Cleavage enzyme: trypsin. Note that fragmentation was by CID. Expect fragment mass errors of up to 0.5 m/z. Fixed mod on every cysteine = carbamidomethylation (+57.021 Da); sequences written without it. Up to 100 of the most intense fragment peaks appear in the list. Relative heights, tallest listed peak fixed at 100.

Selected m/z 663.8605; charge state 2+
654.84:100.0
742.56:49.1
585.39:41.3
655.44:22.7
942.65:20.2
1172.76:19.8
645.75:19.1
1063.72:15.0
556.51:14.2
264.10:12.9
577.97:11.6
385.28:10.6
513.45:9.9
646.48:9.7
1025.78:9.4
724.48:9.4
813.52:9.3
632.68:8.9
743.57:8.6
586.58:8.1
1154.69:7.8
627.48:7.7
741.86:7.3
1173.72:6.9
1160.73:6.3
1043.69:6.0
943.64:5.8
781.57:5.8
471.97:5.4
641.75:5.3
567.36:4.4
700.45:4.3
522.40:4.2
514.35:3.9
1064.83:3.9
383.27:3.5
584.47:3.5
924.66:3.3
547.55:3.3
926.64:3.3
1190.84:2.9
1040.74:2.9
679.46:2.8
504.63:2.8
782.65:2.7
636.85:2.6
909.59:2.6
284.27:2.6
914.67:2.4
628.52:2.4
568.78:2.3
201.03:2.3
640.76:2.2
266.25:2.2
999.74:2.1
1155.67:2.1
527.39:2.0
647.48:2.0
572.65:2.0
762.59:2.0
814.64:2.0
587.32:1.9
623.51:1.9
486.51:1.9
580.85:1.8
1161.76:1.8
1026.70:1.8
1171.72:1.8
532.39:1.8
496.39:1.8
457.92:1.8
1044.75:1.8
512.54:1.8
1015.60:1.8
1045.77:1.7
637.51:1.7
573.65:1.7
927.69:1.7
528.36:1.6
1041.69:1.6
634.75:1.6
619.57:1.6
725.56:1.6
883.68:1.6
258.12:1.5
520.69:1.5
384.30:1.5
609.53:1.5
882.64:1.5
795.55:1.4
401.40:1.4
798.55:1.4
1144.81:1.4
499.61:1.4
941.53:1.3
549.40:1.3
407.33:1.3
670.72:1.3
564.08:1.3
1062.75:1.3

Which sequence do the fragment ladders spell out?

Precursor: m/z 663.8605; charge: 2+; neutral mass: 1325.706 Da.

y series, read from the C-terminus, beginning at water plus a proton (19.018):
y2 284.27: +265.25 = a gap that could be H + K/Q
y3 385.28: +101.01 = T
y5 585.39: +200.11 = a gap that could be A + E, or L/I + S, or T + V
y6 700.45: +115.06 = D
y8 926.64: +226.19 = a gap that could be E + P, or L/I + L/I
y9 1063.72: +137.08 = H
y10 1160.73: +97.01 = P
The whole peptide (MH+) lies 165.98 above the last y ion, matching a gap, left open

b ladder from the N-terminus, baseline proton = 1.007:
b ion 264.10: +263.09 = a gap, left open
b ion 627.48: +363.38 = a gap, left open
b ion 742.56: +115.08 = D
b ion 942.65: +200.09 = a gap that could be A + E, or L/I + S, or T + V
b ion 1043.69: +101.04 = T
b ion 1172.76: +129.07 = E
What is left from the last b ion to MH+ less water: 135.94 = a gap, left open

Partial sequence: <165.98>PH<226.19>D<200.09>TE<135.94>.

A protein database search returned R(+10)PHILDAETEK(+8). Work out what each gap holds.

Gap 165.98 -> R(+10) (166.109)
Gap 226.19 -> IL (226.168)
Gap 200.09 -> AE (200.080)
Gap 135.94 -> K(+8) (136.109)
Whole peptide: calculated 1325.706 Da, measured 1325.706.

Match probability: 99%
Annotated peaks: {"264.10": "b2", "266.25": "y2-H2O", "284.27": "y2", "383.27": "b3-H2O", "385.28": "y3", "567.36": "y5-H2O", "585.39": "y5", "586.58": "y5 isotope", "627.48": "b5", "628.52": "b5 isotope", "654.84": "p-H2O 2+", "700.45": "y6", "724.48": "b6-H2O", "742.56": "b6", "743.57": "b6 isotope", "813.52": "y7 or b7", "909.59": "y8-NH3", "914.67": "a8", "924.66": "b8-H2O", "926.64": "y8", "927.69": "y8 isotope", "942.65": "b8", "943.64": "b8 isotope", "1025.78": "b9-H2O", "1043.69": "b9", "1044.75": "b9 isotope", "1063.72": "y9", "1064.83": "y9 isotope", "1154.69": "b10-H2O", "1160.73": "y10", "1161.76": "y10 isotope", "1172.76": "b10", "1173.72": "b10 isotope"}